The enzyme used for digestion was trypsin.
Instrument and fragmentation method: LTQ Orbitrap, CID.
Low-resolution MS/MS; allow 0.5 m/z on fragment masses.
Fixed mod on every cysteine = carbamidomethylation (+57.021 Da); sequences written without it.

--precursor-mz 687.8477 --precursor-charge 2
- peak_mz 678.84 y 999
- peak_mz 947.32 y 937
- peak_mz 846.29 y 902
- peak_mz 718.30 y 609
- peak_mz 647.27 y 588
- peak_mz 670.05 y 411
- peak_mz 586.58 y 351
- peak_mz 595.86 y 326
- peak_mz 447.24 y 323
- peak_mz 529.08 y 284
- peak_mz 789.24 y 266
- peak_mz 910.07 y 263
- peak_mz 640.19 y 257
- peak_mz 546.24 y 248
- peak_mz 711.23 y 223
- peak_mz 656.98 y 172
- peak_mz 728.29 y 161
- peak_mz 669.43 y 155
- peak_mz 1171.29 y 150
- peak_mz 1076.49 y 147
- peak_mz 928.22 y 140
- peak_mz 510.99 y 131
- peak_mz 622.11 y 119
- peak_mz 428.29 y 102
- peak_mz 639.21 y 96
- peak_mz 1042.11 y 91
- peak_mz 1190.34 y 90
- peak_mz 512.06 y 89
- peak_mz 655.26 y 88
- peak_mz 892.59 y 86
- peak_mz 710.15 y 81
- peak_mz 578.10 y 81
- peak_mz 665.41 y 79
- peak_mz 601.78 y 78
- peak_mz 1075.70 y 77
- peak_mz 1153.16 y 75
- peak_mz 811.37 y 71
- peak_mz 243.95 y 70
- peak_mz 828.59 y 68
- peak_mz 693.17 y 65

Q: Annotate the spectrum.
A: [(428.29, "b4"), (447.24, "y4"), (510.99, "b5-H2O"), (529.08, "b5"), (546.24, "y5"), (595.86, "y12++"), (639.21, "b7-H2O"), (640.19, "b7-NH3"), (647.27, "y6"), (678.84, "prec-H2O++"), (710.15, "b8-H2O"), (711.23, "b8-NH3"), (718.30, "y7"), (728.29, "b8"), (789.24, "y8"), (811.37, "b9-H2O"), (828.59, "y9-H2O"), (846.29, "y9"), (928.22, "b10"), (947.32, "y10"), (1076.49, "y11"), (1171.29, "b12"), (1190.34, "y12")]

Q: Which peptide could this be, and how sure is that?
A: LANETGAATVNEGK
How sure: 0.99
Not ruled out: none found

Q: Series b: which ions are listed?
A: b4, b5, b8, b10 and b12.

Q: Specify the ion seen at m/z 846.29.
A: It is y9 at m/z 846.29: the last 9 residues (GAATVNEGK), charge 1+.

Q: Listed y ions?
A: y4, y5, y6, y7, y8, y9, y10, y11 and y12.